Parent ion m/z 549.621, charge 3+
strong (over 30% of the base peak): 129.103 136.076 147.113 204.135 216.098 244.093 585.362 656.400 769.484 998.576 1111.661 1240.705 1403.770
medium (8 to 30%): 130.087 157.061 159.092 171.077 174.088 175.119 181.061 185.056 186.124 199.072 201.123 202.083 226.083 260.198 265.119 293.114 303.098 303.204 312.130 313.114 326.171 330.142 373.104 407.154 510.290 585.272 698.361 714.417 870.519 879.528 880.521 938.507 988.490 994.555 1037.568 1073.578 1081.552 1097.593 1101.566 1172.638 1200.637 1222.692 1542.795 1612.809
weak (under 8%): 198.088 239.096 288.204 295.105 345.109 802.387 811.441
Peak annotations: 147.11 -> y1 | 204.14 -> y2 | 303.20 -> y3 | 714.42 -> y7 | 870.52 -> y8 | 998.58 -> y9 | 1111.66 -> y10 | 1240.71 -> y11 | 1403.77 -> y12 | 244.09 -> b2 | 407.15 -> b3 | 129.10 -> y1-H2O | 130.09 -> y1-NH3 | 186.12 -> y2-H2O | 1222.69 -> y11-H2O | 226.08 -> b2-H2O | 216.10 -> a2 | 174.09 -> int. NS-CO | 201.12 -> int. SL | 202.08 -> int. NS | 265.12 -> int. EY-CO | 293.11 -> int. EY | 136.08 -> imm(Y)
Call: NEYELQRPNSLVGK
P(correct): 99%
Modifications: none | Chemical formula: C71H115N21O24 | Explained intensity: 57% | Bonds covered: 9 of 13 | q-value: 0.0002 | Source protein: Heterokaryon incompatibility domain-containing protein (SMACR_08522, A0A8S8ZHQ2) | Residues: 346-359 | Neutral mass: 1645.841 Da

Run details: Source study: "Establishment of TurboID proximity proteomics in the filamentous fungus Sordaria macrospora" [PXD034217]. The sample analysed here came from Sordaria macrospora. The sample: material: mycelium; medium: Sordaria Westergaard's medium with 50 nM biotin and 40 mg/L arginine; time: 4 days growth; treatment: biotin boost 10 µM, 30 min; extract: biotin affinity purification (Strep-Tactin). The peptides result from digestion with trypsin. Mass spectrometer used: Q Exactive HF. Fragment peaks have been charge-reduced to 1+ wherever their charge could be determined.